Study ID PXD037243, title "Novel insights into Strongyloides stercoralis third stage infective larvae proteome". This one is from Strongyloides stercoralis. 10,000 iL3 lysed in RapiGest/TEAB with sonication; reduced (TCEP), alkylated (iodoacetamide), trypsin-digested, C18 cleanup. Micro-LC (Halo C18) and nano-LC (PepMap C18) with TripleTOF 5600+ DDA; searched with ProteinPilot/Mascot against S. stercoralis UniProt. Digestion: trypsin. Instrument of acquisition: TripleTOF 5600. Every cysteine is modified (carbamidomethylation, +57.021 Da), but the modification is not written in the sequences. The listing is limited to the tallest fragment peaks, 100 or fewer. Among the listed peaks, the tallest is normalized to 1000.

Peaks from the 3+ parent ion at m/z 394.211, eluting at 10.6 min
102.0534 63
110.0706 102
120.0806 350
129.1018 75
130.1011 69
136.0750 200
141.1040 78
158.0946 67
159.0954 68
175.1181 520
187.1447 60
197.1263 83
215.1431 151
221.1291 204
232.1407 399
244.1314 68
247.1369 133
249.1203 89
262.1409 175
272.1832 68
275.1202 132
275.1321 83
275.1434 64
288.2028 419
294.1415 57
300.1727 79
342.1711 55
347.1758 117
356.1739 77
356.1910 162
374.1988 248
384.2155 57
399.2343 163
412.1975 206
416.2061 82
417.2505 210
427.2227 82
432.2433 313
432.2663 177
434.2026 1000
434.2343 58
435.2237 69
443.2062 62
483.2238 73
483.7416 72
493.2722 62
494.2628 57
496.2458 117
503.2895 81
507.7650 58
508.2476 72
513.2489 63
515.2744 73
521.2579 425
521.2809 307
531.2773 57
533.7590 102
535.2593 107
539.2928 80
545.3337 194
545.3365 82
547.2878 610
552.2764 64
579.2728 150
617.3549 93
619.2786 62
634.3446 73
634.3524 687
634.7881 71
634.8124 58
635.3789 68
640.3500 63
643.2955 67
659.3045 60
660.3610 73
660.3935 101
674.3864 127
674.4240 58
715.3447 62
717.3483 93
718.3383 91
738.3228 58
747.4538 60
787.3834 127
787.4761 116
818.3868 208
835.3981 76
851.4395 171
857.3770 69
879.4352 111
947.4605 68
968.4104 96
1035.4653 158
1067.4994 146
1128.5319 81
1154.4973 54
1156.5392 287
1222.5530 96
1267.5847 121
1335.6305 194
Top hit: HHVFLLSDGR
Probability: 0.99
Elemental formula: C53H81N17O14 | Calculated monoisotopic mass: 1179.6149 Da | Explained intensity: 28% | Cleavages seen: 7 of 9 | Neutral mass: 1179.611 Da | Residues the ladder does not order: S7-D8
Fragment matches: y4 434.20, y5 547.29, y1 175.12, b4 521.26, y2 232.14, Imm-F 120.08, b3 374.20, b2 275.12, Imm-H 110.07, b5 634.34, y6 660.36, y1-17 158.09